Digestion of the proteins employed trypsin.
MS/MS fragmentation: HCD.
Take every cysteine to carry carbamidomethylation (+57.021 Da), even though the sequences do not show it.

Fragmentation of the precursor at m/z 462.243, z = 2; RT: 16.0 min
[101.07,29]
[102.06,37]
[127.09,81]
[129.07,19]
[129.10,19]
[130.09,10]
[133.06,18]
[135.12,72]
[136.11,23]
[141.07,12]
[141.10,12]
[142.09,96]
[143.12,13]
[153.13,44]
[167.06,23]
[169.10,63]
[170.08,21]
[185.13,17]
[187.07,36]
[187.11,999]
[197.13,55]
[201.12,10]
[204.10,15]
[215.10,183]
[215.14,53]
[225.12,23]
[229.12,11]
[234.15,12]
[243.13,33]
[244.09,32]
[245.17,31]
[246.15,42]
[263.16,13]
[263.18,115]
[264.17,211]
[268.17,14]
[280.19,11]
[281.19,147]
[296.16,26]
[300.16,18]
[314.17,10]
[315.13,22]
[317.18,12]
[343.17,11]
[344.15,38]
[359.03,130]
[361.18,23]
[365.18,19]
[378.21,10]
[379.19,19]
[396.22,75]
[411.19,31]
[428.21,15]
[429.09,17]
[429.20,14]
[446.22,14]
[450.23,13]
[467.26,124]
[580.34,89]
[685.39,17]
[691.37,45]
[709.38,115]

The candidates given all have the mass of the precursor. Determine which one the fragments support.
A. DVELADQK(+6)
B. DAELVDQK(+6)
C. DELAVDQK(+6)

The answer is DVELADQK(+6), option A.

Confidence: almost certain, 99%
Labelled peaks:
101.07 imm Q
102.06 imm E
135.12 y(1)-18
136.11 y(1)-17
153.13 y(1)
185.13 internal LA
187.07 internal AD
187.11 a(2)
201.12 internal VE-28
215.10 b(2)
215.14 internal EL-28
225.12 y(4)-18^2+
229.12 internal VE
243.13 internal EL
244.09 internal DQ
263.18 y(2)-18
264.17 y(2)-17
281.19 y(2)
296.16 internal ELA-18
300.16 internal LAD
314.17 internal ELA
315.13 internal ADQ
344.15 b(3)
378.21 y(3)-18
379.19 y(3)-17
396.22 y(3)
428.21 internal LADQ
429.20 internal ELAD
450.23 y(4)-17
467.26 y(4)
580.34 y(5)
691.37 y(6)-18
709.38 y(6)